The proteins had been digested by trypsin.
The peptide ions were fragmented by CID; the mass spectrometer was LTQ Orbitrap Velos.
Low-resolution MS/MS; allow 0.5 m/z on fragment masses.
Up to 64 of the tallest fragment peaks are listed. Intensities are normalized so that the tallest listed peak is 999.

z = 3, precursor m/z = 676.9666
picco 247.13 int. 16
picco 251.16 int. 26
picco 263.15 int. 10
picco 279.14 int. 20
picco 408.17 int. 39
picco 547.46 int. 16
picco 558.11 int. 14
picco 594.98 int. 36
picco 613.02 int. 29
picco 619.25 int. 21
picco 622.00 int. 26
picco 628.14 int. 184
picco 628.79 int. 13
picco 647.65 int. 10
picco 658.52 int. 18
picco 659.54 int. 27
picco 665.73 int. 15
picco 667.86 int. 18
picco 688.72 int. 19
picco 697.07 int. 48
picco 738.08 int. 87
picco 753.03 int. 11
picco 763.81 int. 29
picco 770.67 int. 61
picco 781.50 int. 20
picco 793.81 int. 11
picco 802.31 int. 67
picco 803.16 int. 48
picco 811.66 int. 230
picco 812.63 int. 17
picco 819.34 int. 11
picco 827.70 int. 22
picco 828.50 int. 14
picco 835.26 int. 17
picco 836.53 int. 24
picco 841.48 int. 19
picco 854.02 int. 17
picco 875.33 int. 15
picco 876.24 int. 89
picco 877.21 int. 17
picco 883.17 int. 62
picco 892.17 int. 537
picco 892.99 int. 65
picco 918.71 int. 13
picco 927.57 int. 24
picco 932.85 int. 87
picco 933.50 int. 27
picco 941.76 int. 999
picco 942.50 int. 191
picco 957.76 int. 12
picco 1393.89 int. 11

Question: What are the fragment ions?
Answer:
a2: 251.16
b3: 408.17
y5-H2O: 619.25
b11(2+): 697.07
b12(2+): 770.67
y13-H2O(2+): 802.31
y13(2+): 811.66
b13(2+): 827.70
y14(2+): 876.24
b14(2+): 892.17
b15-H2O(2+) or b15-NH3(2+): 932.85
b15(2+): 941.76

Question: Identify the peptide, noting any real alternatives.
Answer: DYEPLYHPDYVFDQVE (prob. 99%)

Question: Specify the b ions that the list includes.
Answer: b3, b11, b12, b13, b14 and b15.

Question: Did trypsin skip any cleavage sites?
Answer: There are none.

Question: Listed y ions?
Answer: y13 and y14.